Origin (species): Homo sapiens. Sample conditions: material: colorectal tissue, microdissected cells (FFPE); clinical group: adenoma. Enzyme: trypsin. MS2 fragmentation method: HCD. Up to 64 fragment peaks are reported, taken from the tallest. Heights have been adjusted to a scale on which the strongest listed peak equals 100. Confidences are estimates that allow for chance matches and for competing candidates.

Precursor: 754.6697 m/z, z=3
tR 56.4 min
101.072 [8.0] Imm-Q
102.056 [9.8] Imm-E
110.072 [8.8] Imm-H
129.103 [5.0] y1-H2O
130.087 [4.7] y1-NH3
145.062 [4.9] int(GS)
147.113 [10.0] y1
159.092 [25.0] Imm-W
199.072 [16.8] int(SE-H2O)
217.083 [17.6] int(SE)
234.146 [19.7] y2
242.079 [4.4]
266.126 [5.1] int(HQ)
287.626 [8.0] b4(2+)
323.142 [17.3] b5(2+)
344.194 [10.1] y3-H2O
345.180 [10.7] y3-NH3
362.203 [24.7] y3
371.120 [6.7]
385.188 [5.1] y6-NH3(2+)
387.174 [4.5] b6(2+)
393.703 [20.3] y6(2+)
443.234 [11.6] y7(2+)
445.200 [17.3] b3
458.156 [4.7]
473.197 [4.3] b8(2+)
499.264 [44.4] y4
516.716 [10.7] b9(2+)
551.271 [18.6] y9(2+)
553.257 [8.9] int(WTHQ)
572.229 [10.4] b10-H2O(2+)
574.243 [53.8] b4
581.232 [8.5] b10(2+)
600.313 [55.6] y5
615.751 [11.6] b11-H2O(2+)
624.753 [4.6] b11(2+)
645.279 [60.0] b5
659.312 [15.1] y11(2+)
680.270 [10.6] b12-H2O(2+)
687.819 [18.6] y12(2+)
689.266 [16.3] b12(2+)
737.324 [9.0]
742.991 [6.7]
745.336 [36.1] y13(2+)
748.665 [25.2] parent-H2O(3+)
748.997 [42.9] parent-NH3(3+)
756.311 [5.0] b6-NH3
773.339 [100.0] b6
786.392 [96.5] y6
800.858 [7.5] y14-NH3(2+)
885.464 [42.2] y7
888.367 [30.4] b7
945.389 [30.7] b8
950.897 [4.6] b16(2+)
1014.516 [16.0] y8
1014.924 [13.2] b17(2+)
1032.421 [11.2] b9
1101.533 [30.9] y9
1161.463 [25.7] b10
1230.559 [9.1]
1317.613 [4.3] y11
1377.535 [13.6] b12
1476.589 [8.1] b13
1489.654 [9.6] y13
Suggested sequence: RC[Carbamidomethyl]QEAQN[Deamidated]GSESEVWTHQSK
Reliability: 0.99
Not ruled out: n/a
Molecular formula: C91H140N30O36S; Theoretical neutral mass: 2260.9767 Da; Precursor mass error: +4.7 ppm; Source protein: Protein SGT1 homolog (SUGT1, Q9Y2Z0); Residues: 153-171; Neutral mass: 2260.987 Da; Residues whose order the peaks leave open: R1-Q3